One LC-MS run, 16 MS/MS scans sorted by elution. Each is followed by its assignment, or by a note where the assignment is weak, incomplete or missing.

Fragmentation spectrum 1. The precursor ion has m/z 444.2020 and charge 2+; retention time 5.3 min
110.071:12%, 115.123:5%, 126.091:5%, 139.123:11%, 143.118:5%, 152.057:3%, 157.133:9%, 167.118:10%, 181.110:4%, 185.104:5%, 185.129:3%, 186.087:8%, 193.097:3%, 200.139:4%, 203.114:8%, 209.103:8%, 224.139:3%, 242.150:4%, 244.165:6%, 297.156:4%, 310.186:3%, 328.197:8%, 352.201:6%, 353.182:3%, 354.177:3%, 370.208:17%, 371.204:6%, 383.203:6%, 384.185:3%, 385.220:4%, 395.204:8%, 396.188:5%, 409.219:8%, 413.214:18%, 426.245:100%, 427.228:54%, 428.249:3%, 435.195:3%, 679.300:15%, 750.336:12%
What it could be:
1. HASSSGARD | strong, 90%
PTMs: none
Monoisotopic mass: 886.3893 Da
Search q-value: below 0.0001
Protein match: 4Fe-4S ferredoxin-type domain-containing protein (Amuc_0440, B2UNG6)
Protein positions: 345-353
Peak annotations: {"H immonium": 110.07, "a2+": 181.11, "b2+": 209.10, "p-H2O++": 435.20, "y7+": 679.30, "y8+": 750.34}

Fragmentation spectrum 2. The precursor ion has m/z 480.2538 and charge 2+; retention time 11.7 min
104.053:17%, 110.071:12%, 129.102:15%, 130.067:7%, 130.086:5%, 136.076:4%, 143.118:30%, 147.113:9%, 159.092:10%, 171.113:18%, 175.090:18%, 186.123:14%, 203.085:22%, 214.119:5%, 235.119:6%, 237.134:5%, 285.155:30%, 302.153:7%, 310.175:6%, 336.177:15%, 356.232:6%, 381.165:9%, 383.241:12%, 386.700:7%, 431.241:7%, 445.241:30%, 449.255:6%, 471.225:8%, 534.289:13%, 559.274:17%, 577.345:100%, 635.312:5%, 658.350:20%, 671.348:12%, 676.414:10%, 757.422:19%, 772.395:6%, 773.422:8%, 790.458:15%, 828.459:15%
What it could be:
1. MAVVNPGSGK | very strong, 99%
PTMs: none
Monoisotopic mass: 958.4906 Da
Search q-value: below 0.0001
Protein match: Pseudouridine synthase (Amuc_0008, B2UL66)
Protein positions: 196-205
Peak annotations: {"M immonium": 104.05, "y1-H2O+": 129.10, "y1-NH3+": 130.09, "y1+": 147.11, "a2+": 175.09, "y2-H2O+": 186.12, "b2+": 203.09, "y5-H2O++": 214.12, "b3+": 302.15, "y5+": 445.24, "y7+": 658.35, "y8+": 757.42, "y9+": 828.46}
Probably co-isolated: GLNVPPHVK, 2+, precursor 480.79. Ions: b2+ 171.11, b3+ 285.16, y3+ 383.24, y5+ 577.35, y6+ 676.41, y7+ 790.46

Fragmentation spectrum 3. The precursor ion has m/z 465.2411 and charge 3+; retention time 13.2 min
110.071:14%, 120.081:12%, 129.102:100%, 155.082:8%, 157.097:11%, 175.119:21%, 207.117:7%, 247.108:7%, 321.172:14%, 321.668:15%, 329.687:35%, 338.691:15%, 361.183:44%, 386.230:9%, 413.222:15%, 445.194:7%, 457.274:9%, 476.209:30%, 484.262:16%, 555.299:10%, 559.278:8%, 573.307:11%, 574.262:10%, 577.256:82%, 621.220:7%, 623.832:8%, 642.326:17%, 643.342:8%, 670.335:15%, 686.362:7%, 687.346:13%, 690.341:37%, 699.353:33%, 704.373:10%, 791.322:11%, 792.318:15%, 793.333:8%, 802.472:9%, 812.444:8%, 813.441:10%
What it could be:
1. QYKNGIITDGER | strong, 90%
PTMs: none
Monoisotopic mass: 1392.6997 Da
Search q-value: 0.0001
Protein match: DNA-directed RNA polymerase subunit beta' (rpoC, B2UQY1)
Protein positions: 678-689
Peak annotations: {"y1+": 175.12, "y3+": 361.18, "y4+": 476.21, "b5-NH3+": 574.26, "y5+": 577.26, "b6-H2O+": 686.36, "b6-NH3+": 687.35, "y6+": 690.34, "b6+": 704.37}
Probably co-isolated: GVCQHHDLGPLGSAAHTR, 4+, precursor 464.73. Ions: b2+ 157.10, y3+ 413.22, y4+ 484.26, y5+ 555.30, y6+ 642.33, y7+ 699.35

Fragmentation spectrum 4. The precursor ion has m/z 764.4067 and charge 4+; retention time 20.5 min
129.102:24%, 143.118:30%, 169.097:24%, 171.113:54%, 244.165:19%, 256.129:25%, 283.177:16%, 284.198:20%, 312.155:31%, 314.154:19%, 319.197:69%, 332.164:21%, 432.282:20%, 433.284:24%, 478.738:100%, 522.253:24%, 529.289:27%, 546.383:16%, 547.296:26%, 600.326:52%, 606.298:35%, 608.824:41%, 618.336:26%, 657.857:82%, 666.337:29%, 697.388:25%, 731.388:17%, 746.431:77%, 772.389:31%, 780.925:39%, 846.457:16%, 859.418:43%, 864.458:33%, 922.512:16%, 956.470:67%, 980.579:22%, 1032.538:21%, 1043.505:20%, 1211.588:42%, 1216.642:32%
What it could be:
1. AVLPAVKAETPPEQKNAVPASPSGDVEQPK | strong, 90%
PTMs: none
Monoisotopic mass: 3053.6033 Da
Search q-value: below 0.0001
Protein match: PDZ domain-containing protein (Amuc_2107, B2UPN8)
Protein positions: 209-238
Peak annotations: {"y1-H2O+": 129.10, "a2+": 143.12, "internal PA": 169.10, "b2+": 171.11, "y2+": 244.17, "internal PAS": 256.13, "b3+": 284.20, "y9++": 478.74, "y10++": 522.25, "y5+": 600.33, "y12++": 606.30, "y7+": 772.39, "y8+": 859.42, "b17-NH3++": 864.46, "b18++": 922.51, "y9+": 956.47, "b10+": 980.58, "y10+": 1043.51, "y12+": 1211.59}

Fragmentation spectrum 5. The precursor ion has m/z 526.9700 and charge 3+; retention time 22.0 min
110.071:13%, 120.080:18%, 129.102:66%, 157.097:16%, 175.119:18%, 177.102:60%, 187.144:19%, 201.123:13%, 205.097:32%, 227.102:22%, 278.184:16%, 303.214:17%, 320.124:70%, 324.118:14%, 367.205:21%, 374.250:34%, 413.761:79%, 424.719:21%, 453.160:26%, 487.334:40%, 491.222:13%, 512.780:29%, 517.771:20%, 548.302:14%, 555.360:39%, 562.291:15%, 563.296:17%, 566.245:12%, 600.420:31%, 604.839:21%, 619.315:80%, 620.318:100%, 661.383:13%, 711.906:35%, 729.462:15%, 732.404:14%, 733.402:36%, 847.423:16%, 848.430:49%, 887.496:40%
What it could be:
1. GVTIIAHGSSTPVAIR | very strong, 99%
PTMs: none
Monoisotopic mass: 1577.8889 Da
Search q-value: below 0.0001
Protein match: Phosphate acyltransferase (plsX, B2UMF9)
Protein positions: 297-312
Peak annotations: {"H immonium": 110.07, "a2+": 129.10, "b2+": 157.10, "y1+": 175.12, "y5++": 278.18, "b11++": 512.78, "y11++": 548.30, "y12++": 604.84, "y13++": 661.38, "y14++": 711.91, "y9+": 887.50}

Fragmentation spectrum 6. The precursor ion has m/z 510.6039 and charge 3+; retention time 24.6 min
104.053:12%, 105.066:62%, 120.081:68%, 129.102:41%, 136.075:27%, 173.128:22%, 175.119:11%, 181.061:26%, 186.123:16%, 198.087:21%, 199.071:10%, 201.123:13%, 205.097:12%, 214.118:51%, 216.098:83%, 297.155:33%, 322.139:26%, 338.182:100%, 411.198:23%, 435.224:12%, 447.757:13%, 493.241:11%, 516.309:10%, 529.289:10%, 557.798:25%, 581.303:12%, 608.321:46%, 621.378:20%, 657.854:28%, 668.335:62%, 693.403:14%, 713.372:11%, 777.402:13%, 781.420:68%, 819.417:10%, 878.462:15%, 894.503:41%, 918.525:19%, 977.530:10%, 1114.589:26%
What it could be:
1. SQVTGYLLSKDYR | very strong, 99%
PTMs: none
Monoisotopic mass: 1528.7886 Da
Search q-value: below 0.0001
Protein match: Efflux transporter, RND family, MFP subunit (Amuc_2041, B2UP80)
Protein positions: 72-84
Peak annotations: {"Y immonium": 136.08, "internal VT-CO": 173.13, "y1+": 175.12, "b2-H2O+": 198.09, "b2-NH3+": 199.07, "internal VT": 201.12, "b2+": 216.10, "b3-H2O+": 297.16, "internal TGY": 322.14, "y2+": 338.18, "internal TGYL": 435.22, "y7++": 447.76, "y8++": 529.29, "y9++": 557.80, "y4+": 581.30, "y10++": 608.32, "y11++": 657.85, "y5+": 668.34, "y12-NH3++": 713.37, "y6+": 781.42, "y7+": 894.50, "y9+": 1114.59}

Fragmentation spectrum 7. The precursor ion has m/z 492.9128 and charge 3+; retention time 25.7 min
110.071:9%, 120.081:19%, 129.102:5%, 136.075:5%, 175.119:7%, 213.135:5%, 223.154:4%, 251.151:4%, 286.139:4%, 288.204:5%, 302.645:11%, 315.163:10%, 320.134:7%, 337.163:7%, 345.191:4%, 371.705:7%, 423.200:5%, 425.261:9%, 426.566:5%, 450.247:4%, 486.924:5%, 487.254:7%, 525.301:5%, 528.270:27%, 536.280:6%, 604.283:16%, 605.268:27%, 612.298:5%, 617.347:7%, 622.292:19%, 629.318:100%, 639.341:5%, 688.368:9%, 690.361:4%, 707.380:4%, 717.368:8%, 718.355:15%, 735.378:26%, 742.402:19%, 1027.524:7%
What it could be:
1. FGGQWNVYSYKK | weak, 60%
Peak annotations: {"F immonium": 120.08, "y1-H2O+": 129.10, "Y immonium": 136.08, "y4+": 525.30, "y5+": 688.37}
Probably co-isolated: QAHIGDIITCHIR, 3+, precursor 492.93. Ions: y1+ 175.12, y2+ 288.20, b3+ 337.16, y3+ 425.26, b4+ 450.25, y4+ 528.27, b6+ 622.29, y5+ 629.32, b7+ 735.38, y6+ 742.40

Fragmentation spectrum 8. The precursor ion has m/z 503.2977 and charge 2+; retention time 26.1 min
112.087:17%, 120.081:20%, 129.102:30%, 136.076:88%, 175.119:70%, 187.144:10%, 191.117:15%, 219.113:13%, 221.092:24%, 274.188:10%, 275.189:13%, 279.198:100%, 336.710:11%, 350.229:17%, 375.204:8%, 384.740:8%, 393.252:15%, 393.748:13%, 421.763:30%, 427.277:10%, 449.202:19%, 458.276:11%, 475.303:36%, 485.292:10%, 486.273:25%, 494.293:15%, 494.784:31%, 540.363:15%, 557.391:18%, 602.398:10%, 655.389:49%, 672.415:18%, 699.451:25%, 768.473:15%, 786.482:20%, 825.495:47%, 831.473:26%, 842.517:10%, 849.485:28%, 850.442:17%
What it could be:
1. YGIDLLRR | very strong, 99%
PTMs: none
Monoisotopic mass: 1004.5767 Da
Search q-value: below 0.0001
Protein match: RNA polymerase, sigma-24 subunit, ECF subfamily (Amuc_1842, B2UN48)
Protein positions: 188-195
Peak annotations: {"R-NH3 immonium": 112.09, "Y immonium": 136.08, "y1+": 175.12, "b2+": 221.09, "y4++": 279.20, "y5++": 336.71, "y6-NH3++": 384.74, "y6++": 393.25, "y7++": 421.76, "y3-NH3+": 427.28, "b4+": 449.20, "p-H2O++": 494.29, "p-NH3++": 494.78, "y4-NH3+": 540.36, "y4+": 557.39, "y5-NH3+": 655.39, "y5+": 672.42, "y6-NH3+": 768.47, "y7-NH3+": 825.50, "b7+": 831.47, "y7+": 842.52}

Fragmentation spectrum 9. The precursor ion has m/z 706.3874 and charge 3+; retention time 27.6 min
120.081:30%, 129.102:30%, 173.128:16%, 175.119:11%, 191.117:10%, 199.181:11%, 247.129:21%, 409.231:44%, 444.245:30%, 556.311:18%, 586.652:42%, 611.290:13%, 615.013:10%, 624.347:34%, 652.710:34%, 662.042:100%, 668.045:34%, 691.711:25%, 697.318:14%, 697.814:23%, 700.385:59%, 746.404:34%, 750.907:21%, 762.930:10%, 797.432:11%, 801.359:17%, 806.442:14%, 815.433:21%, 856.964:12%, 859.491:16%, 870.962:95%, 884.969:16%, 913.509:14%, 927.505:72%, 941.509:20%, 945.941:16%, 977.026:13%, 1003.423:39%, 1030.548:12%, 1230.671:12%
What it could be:
1. FAIREGGRTVGAGRISEILD | strong, 90%
PTMs: none
Monoisotopic mass: 2116.1389 Da
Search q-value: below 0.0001
Protein match: Elongation factor Tu (tuf, B2UQY9)
Protein positions: 375-394
Peak annotations: {"F immonium": 120.08, "a2+": 191.12, "y2+": 247.13, "b8++": 444.25, "y11-H2O++": 556.31, "p-H2O+++": 700.39, "y15++": 750.91, "b15-NH3++": 762.93, "b16-NH3++": 806.44, "y16++": 815.43, "b17-NH3++": 870.96, "y17-NH3++": 884.97, "b18-NH3++": 927.51, "y18-NH3++": 941.51, "y19-NH3++": 977.03, "y10+": 1030.55, "y12+": 1230.67}

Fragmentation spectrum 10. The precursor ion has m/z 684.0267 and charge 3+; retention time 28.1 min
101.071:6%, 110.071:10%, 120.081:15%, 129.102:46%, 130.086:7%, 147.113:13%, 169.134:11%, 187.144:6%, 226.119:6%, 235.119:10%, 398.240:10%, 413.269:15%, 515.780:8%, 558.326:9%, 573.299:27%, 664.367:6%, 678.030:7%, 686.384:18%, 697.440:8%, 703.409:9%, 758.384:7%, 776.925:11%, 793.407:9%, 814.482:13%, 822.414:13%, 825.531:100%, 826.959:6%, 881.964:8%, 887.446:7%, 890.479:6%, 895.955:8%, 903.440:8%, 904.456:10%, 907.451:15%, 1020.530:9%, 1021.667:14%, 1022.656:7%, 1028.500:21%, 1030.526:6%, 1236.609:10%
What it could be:
1. SLRTDLKSELNEEQFIK | strong, 90%
PTMs: none
Monoisotopic mass: 2049.0742 Da
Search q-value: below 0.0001
Protein match: Uncharacterized protein (Amuc_0326, B2UMW0)
Protein positions: 197-213
Peak annotations: {"Q immonium": 101.07, "F immonium": 120.08, "y1-H2O+": 129.10, "y1-NH3+": 130.09, "y1+": 147.11, "b9++": 515.78, "b5+": 573.30, "y5+": 664.37, "p-H2O+++": 678.03, "b6+": 686.38, "b13++": 758.38, "y6+": 793.41, "b7+": 814.48, "b14++": 822.41, "b15++": 895.96, "y7+": 907.45, "y8+": 1020.53, "y10+": 1236.61}

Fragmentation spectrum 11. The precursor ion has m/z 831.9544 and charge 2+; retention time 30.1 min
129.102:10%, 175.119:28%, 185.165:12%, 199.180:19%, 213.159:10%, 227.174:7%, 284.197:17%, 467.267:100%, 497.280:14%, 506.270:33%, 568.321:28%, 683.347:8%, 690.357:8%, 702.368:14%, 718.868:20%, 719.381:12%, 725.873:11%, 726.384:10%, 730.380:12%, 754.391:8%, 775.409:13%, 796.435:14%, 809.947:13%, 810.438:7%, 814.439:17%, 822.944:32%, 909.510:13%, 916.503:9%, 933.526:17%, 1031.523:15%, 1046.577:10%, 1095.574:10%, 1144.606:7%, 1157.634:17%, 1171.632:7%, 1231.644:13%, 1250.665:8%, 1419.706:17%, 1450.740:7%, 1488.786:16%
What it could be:
1. IVAEGFHLLDAPPQR | very strong, 99%
PTMs: none
Monoisotopic mass: 1661.8889 Da
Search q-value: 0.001
Protein match: Transketolase central region (Amuc_0886, B2UQI4)
Protein positions: 275-289
Peak annotations: {"y1+": 175.12, "a2+": 185.17, "b2+": 213.16, "b3+": 284.20, "y4+": 497.28, "y5+": 568.32, "y6+": 683.35, "y12++": 690.36, "y13++": 725.87, "b7+": 754.39, "y14++": 775.41, "y7+": 796.44, "p-H2O++": 822.94, "y8+": 909.51, "y9+": 1046.58, "b10+": 1095.57, "y11+": 1250.67, "y13+": 1450.74, "b14+": 1488.79}
Probably co-isolated: LIGMSIDTLGRPAYR, 2+, precursor 831.95. Ions: b2+ 227.17, y4+ 506.27, b7+ 730.38, y8+ 933.53, b11+ 1157.63

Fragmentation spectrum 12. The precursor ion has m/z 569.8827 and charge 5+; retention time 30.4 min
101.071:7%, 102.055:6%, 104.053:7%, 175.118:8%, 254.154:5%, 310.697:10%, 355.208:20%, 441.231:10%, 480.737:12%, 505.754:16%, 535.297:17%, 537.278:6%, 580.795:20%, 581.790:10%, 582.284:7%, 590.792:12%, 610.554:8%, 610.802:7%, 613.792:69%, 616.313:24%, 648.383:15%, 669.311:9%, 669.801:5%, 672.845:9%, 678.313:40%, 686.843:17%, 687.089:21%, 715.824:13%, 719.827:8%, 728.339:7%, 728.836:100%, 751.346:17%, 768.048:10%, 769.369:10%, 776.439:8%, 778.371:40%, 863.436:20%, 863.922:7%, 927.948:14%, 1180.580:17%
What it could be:
1. TGFTHGAFRPENDALASLMEQRPGSR | strong, 90%
PTMs: none
Monoisotopic mass: 2844.3726 Da
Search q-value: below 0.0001
Protein match: 3-dehydroquinate synthase (Amuc_0671, B2UPX3)
Protein positions: 16-41
Peak annotations: {"Q immonium": 101.07, "E immonium": 102.06, "M immonium": 104.05, "y1+": 175.12, "y8++": 480.74, "y9++": 537.28, "y10++": 580.80, "y11++": 616.31, "b13++": 715.82, "b14++": 751.35, "y21+++": 768.05}
Probably co-isolated: LVHNALQSMEGIVTESEEGDSRYKR, 5+, precursor 570.48. Ions: b5+ 535.30, b6+ 648.38, b7+ 776.44, b11+ 1180.58

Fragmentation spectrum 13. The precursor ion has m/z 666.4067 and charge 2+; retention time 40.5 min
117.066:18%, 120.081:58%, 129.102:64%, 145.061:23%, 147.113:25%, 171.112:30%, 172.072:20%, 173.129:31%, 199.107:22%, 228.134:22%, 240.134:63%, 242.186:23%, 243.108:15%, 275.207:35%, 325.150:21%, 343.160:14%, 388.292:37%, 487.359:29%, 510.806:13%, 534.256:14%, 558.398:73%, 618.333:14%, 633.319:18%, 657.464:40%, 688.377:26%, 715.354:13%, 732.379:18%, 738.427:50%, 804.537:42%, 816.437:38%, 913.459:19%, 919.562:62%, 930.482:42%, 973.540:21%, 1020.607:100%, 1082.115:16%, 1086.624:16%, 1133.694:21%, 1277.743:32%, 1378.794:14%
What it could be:
1. SRLLEIFNLVK | strong, 90%
PTMs: none
Monoisotopic mass: 1330.7973 Da
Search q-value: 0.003
Protein match: Cell division protein FtsA (ftsA, B2ULV3)
Protein positions: 298-308
Peak annotations: {"F immonium": 120.08, "y1-H2O+": 129.10, "y1+": 147.11, "b8+": 973.54, "b9+": 1086.62}
Probably co-isolated: GSLNGASFRVPTPTGSLTDFVAVLKK, 4+, precursor 666.37. Ions: b2+ 145.06, y2+ 275.21, y3+ 388.29, y4+ 487.36, y5+ 558.40, y6+ 657.46, y7+ 804.54, y8+ 919.56, y9+ 1020.61, y10+ 1133.69, y12+ 1277.74, y13+ 1378.79

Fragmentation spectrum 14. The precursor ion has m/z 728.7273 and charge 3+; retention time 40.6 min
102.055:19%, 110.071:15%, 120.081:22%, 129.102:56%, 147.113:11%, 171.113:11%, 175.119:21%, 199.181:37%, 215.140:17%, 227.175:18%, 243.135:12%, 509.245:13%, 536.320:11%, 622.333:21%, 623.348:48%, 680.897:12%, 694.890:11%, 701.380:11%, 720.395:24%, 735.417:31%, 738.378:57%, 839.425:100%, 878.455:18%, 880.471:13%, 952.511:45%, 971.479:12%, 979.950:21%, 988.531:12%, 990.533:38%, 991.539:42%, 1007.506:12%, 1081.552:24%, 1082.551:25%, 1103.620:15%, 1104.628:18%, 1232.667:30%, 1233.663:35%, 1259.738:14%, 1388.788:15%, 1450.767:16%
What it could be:
1. ILNSGHLPSALEITDSFTLR | very strong, 99%
PTMs: none
Monoisotopic mass: 2183.1586 Da
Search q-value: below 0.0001
Protein match: FAD linked oxidase domain protein (Amuc_1466, B2UL15)
Protein positions: 236-255
Peak annotations: {"E immonium": 102.06, "H immonium": 110.07, "F immonium": 120.08, "y1+": 175.12, "a2+": 199.18, "internal IT": 215.14, "b2+": 227.18, "internal LE": 243.14, "y4+": 536.32, "b6+": 622.33, "y5+": 623.35, "b7+": 735.42, "y6+": 738.38, "y7+": 839.43, "y8+": 952.51, "b10+": 990.53, "b10+ isotope": 991.54, "y9+": 1081.55, "y9+ isotope": 1082.55, "b11+": 1103.62, "b11+ isotope": 1104.63, "b12+": 1232.67, "b12+ isotope": 1233.66}

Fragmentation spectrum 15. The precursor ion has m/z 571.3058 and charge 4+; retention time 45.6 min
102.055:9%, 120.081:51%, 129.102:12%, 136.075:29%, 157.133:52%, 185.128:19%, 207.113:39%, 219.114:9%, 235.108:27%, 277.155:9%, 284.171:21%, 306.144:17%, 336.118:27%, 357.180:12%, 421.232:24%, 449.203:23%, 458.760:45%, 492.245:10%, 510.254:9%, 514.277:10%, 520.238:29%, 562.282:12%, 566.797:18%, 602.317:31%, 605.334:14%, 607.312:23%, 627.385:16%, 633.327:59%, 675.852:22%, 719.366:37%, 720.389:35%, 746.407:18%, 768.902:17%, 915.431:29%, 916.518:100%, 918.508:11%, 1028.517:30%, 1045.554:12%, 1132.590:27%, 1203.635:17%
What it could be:
1. ALGDYLIVSFASEPVLWHHK | very strong, 99%
PTMs: none
Monoisotopic mass: 2281.1895 Da
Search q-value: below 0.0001
Protein match: Cytidyltransferase-related domain protein (Amuc_1591, B2ULM4)
Protein positions: 26-45
Peak annotations: {"E immonium": 102.06, "F immonium": 120.08, "y1-H2O+": 129.10, "Y immonium": 136.08, "a2+": 157.13, "b2+": 185.13, "internal SF-CO": 207.11, "internal FA": 219.11, "internal SF": 235.11, "internal YL": 277.16, "y2+": 284.17, "internal SFA": 306.14, "internal GDY": 336.12, "b4+": 357.18, "y3+": 421.23, "internal LGDY": 449.20, "y7++": 458.76, "a5+": 492.25, "y8-H2O++": 514.28, "b5+": 520.24, "y9++": 566.80, "y10++": 602.32, "y4+": 607.31, "b6+": 633.33, "y11++": 675.85, "y12++": 719.37, "y5+": 720.39, "b7+": 746.41, "y13++": 768.90, "y7+": 916.52, "y8+": 1045.55, "y9+": 1132.59, "y10+": 1203.64}

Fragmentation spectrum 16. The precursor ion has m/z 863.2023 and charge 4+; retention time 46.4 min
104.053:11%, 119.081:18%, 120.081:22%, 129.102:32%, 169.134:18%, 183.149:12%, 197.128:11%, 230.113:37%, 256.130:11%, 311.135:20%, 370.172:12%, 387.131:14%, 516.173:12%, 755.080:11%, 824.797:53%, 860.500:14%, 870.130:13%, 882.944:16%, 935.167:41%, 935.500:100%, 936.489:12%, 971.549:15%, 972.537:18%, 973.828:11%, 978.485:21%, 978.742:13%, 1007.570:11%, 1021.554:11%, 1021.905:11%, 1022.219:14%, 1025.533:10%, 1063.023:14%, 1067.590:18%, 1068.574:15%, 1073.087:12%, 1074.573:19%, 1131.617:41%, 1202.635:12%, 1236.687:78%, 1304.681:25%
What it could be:
1. TQSAFSEGGLPIGAGLEDLGKGLRSQIGTLYGTR | weak, 60%
Peak annotations: {"F immonium": 120.08, "b2+": 230.11, "b4-H2O+": 370.17, "y24+++": 824.80, "y16++": 860.50, "y29+++": 972.54, "y30+++": 1021.55, "y20++": 1067.59, "y22++": 1131.62, "y24++": 1236.69}

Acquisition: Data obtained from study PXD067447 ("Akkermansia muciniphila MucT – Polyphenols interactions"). organism=Akkermansia muciniphila ATCC BAA-835. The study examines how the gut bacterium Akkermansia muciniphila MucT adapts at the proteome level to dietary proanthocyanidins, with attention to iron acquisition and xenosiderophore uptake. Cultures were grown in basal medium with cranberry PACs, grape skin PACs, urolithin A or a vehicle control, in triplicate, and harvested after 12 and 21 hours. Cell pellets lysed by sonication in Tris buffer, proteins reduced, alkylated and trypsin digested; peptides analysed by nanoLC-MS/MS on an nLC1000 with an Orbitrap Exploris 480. The sample: strain: MucT (ATCC BAA-835); material: cells; medium: basal medium; treatment: vehicle control; time: 21 h. The digest was prepared with trypsin. Peptides were fragmented with HCD and the spectra were recorded on Orbitrap Exploris 480.